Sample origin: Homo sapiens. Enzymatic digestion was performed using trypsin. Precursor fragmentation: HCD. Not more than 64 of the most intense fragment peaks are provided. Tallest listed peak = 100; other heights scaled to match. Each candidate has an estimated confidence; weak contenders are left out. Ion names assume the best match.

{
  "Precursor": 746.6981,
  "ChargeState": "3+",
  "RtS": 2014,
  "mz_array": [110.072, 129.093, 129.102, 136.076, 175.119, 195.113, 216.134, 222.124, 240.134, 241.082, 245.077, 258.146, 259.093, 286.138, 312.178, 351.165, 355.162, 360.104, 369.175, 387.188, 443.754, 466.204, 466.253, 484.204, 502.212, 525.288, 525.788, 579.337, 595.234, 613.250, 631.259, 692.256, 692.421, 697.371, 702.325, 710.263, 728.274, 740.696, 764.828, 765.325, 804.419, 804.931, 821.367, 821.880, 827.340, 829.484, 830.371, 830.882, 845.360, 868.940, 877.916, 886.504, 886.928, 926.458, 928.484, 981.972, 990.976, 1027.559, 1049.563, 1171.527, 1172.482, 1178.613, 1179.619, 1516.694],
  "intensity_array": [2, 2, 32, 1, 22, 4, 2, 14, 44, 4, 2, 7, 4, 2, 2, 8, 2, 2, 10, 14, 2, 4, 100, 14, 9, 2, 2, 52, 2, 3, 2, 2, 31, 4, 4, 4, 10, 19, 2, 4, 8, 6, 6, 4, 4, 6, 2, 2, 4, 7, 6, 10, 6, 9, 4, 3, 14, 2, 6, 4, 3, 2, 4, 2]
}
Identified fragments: 175.119 y1 +R; 312.178 y2 +H; 466.253 y4 +PG; 579.337 y5 +L; 692.421 y6 +L; 829.484 y7 +H; 886.504 y8 +G; 443.754 y8^2+; 1049.563 y9 +Y; 525.288 y9^2+; 1178.613 y10 +E; 697.371 y12^2+ +SK; 804.419 y14^2+ +DV; 868.940 y15^2+ +E; 926.458 y16^2+ +D; 990.976 y17^2+ +E; 258.146 b2 +EK; 387.188 b3 +E; 502.212 b4 +D; 631.259 b5 +E; 845.360 b7 +DV; 886.928 b15^2+; 981.972 y17-H2O^2+; 240.134 b2-H2O; 369.175 b3-H2O; 484.204 b4-H2O; 613.250 b5-H2O; 728.274 b6-H2O; 827.340 b7-H2O; 764.828 b13-H2O^2+; 765.325 b13-NH3^2+; 821.367 b14-H2O^2+; 877.916 b15-H2O^2+; 740.696 precursor-H2O^3+; 216.134 int. SK; 245.077 int. ED; 360.104 int. DED; 110.072 H immonium; 136.076 Y immonium; 525.788 y9^2+ isotope
Peptide candidates:
- EKEDEDVSKEYGHLLPGHR (very strong, 99%)
Mods: none; Calculated monoisotopic mass: 2237.0713 Da; Protein match: Sarcoplasmic reticulum histidine-rich calcium-binding protein (HRC, P23327); Protein positions: 89-107; Species: Homo sapiens; Neutral mass: 2237.072 Da